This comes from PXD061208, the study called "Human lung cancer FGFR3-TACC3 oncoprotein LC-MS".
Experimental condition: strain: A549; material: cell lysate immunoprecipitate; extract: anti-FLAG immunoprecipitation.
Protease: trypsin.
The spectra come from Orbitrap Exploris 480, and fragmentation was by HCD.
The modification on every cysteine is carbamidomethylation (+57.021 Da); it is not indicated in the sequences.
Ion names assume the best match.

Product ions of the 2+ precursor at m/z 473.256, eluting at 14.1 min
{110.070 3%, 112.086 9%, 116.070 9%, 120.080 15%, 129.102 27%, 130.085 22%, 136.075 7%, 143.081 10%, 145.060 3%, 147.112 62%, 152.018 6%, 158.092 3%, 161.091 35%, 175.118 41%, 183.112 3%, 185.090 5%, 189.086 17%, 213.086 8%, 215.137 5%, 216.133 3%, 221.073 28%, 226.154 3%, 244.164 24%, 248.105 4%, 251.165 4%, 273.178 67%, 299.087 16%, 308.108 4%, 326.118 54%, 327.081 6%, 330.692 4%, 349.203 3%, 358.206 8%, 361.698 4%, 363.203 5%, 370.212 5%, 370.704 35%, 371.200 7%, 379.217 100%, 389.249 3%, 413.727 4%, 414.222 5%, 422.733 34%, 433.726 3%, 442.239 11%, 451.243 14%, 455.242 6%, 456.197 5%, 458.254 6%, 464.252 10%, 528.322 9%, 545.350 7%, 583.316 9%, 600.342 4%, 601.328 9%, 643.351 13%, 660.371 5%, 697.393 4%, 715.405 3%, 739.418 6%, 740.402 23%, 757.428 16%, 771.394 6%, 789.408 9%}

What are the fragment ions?
175.118,y1+ +R
545.350,y4+ +TLR
273.178,y4++
660.371,y5+ +D
330.692,y5++
757.428,y6+ +P
379.217,y6++
422.733,y7++ +S
189.086,b2+ +TS
771.394,b7+
158.092,y1-NH3+
528.322,y4-NH3+
643.351,y5-NH3+
739.418,y6-H2O+
740.402,y6-NH3+
370.212,y6-H2O++
370.704,y6-NH3++
413.727,y7-H2O++
414.222,y7-NH3++
161.091,a2+
464.252,precursor-H2O++
185.090,SP internal
213.086,PD internal
215.137,TL internal
583.316,PDTLR internal
112.086,immonium R-NH3

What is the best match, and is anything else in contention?
TSPDTLRR - 99%

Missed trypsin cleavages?
1 missed: after R7.